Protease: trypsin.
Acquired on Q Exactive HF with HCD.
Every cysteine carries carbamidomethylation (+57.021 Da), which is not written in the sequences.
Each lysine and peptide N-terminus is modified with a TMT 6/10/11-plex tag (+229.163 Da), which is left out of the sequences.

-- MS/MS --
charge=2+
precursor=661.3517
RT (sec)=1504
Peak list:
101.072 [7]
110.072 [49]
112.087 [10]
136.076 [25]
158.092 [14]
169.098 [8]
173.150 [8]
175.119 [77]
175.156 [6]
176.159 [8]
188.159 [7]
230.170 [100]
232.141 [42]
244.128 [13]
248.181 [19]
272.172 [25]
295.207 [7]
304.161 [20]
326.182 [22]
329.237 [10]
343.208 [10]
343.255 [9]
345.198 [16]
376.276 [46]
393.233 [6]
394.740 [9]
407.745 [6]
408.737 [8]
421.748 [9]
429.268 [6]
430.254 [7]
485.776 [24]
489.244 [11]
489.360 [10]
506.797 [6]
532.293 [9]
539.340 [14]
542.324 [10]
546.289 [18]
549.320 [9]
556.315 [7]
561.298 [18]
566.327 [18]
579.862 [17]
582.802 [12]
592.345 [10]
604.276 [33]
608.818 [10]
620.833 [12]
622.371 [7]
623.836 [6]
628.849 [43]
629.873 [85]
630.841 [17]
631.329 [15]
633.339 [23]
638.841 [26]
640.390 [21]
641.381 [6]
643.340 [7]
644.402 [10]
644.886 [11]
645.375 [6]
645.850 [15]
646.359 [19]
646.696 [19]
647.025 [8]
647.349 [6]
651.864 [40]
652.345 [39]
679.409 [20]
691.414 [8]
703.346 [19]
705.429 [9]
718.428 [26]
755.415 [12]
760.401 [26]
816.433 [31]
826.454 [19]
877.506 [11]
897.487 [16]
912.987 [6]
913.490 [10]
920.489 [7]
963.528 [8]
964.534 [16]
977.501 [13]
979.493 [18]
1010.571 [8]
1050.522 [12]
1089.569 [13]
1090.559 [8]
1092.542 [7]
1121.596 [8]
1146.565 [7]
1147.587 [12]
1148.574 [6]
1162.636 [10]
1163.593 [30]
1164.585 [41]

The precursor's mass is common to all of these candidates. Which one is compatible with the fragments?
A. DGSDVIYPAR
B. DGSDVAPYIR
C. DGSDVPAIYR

A
Ion types: b and y; matched: 12 for A, 9 for B and 9 for C.

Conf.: almost certain
Fragment matches: 175.119 y1, 343.208 y3, 718.428 y6, 920.489 y8, 977.501 y9, 345.198 b1, 489.244 b3, 604.276 b4, 703.346 b5, 816.433 b6, 979.493 b7, 1147.587 b9, 158.092 y1-NH3, 326.182 y3-NH3, 652.345 parent-H2O^2, 112.087 imm. R-NH3, 136.076 imm. Y, 230.170 whole tag